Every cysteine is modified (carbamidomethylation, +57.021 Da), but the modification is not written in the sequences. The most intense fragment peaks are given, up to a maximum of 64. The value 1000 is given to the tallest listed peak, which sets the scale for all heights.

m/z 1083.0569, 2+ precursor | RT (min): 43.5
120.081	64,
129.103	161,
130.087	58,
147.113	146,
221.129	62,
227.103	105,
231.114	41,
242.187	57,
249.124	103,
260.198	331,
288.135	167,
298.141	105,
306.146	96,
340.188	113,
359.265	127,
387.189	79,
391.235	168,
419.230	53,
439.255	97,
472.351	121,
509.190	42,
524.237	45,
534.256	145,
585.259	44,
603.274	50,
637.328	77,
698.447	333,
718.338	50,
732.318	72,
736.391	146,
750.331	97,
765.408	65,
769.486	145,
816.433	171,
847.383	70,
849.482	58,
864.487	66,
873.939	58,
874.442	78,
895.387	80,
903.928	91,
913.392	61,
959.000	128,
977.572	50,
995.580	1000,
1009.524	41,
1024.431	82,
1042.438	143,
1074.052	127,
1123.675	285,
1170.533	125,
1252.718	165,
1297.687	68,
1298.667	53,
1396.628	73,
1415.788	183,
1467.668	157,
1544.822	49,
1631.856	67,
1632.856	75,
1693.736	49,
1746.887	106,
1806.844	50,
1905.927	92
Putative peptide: FTGIDSEYEKPEAPELVLK
Est. probability: 99%
Mods: none
Chemical formula: C99H153N21O33
Calculated mass: 2164.0940 Da
Error: +2.4 ppm
Share of listed intensity explained: 91%
Cleavages seen: 16 of 18
Source protein: Bifunctional 3'-phosphoadenosine 5'-phosphosulfate synthase 1 (PAPSS1, O43252)
Residues: 185-203
Species: Homo sapiens
Observed mass: 2164.099 Da
Stretches of unproven order: P11-E12, P14-E15
Annotated peaks: 147.113 = y1+ | 260.198 = y2+ | 359.265 = y3+ | 472.351 = y4+ | 698.447 = y6+ | 769.486 = y7+ | 995.580 = y9+ | 1123.675 = y10+ | 1252.718 = y11+ | 1415.788 = y12+ | 1544.822 = y13+ | 1631.856 = y14+ | 816.433 = y14++ | 1746.887 = y15+ | 873.939 = y15++ | 959.000 = y17++ | 1009.524 = y18++ | 249.124 = b2+ | 306.146 = b3+ | 419.230 = b4+ | 534.256 = b5+ | 750.331 = b7+ | 913.392 = b8+ | 1042.438 = b9+ | 1170.533 = b10+ | 1396.628 = b12+ | 1467.668 = b13+ | 847.383 = b15++ | 1806.844 = b16+ | 903.928 = b16++ | 1905.927 = b17+ | 129.103 = y1-H2O+ | 130.087 = y1-NH3+ | 242.187 = y2-H2O+ | 977.572 = y9-H2O+ | 231.114 = b2-H2O+ | 288.135 = b3-H2O+ | 603.274 = b6-H2O+ | 732.318 = b7-H2O+ | 895.387 = b8-H2O+ | 1024.431 = b9-H2O+ | 221.129 = a2+ | 391.235 = a4+ | 1074.052 = parent-H2O++ | 227.103 = internal-PE | 298.141 = internal-PEA | 340.188 = internal-PEL | 387.189 = internal-TGID | 439.255 = internal-PELV | 509.190 = internal-SEYE | 524.237 = internal-PEAPE | 120.081 = immonium F | 874.442 = y15++ isotope | 1632.856 = y14+ isotope

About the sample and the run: The biological source of the sample is Homo sapiens. The experiment used HCD for fragmentation.